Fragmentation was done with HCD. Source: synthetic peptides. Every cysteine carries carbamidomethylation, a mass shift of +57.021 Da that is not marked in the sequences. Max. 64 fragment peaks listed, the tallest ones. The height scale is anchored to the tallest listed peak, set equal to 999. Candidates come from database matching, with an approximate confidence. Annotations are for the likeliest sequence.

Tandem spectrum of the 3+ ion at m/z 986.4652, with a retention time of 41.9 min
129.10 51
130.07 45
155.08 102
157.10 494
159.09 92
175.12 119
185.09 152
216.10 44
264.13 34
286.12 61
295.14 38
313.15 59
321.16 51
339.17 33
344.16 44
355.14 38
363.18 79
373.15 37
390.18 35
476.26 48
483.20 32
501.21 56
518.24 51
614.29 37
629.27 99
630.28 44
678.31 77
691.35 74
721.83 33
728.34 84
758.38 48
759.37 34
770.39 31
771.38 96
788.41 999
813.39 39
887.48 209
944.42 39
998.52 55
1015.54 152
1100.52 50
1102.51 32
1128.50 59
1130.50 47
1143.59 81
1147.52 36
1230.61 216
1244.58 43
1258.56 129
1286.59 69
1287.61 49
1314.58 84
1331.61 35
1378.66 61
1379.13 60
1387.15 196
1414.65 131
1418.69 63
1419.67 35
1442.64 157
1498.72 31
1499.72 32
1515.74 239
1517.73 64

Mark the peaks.
175.12 y1 | 363.18 y3 | 476.26 y4 | 691.35 y6 | 788.41 y7 | 887.48 y8 | 1015.54 y9 | 1143.59 y10 | 1230.61 y11 | 1418.69 y13 | 1515.74 y14 | 758.38 y14^2 | 1244.58 y21^2 | 1387.15 y24^2 | 185.09 b2 | 339.17 b4 | 1128.50 b10 | 1314.58 b11 | 1442.64 b12 | 721.83 b12^2 | 770.39 y7-H2O | 771.38 y7-NH3 | 998.52 y9-NH3 | 1498.72 y14-NH3 | 813.39 y15-H2O^2 | 264.13 b3-H2O | 321.16 b4-H2O | 157.10 a2 | 1286.59 a11 | 1414.65 a12 | 155.08 internal-PG | 216.10 internal-SQ | 286.12 internal-PGM | 295.14 internal-PSQ-H2O | 313.15 internal-PSQ | 344.16 internal-SQQ | 373.15 internal-PGMS | 501.21 internal-PGMSQ | 629.27 internal-PGMSQQ | 159.09 W immonium | 1499.72 y14-NH3 isotope

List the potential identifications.
SPPGMWQRGMWQPGMSQQVPSQLGMR
Match confidence: 99%

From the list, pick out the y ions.
y1, y3, y4, y6, y7, y8, y9, y10, y11, y13, y14, y21 and y24.

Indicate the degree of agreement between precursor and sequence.
From the calculated m/z, 986.4645, an error of +0.7 ppm follows.

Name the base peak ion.
m/z 788.41 is y7: the last 7 residues (PSQLGMR), charge 1+.

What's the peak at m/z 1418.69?
m/z 1418.69, ion y13, the last 13 residues (GMSQQVPSQLGMR), charge 1+.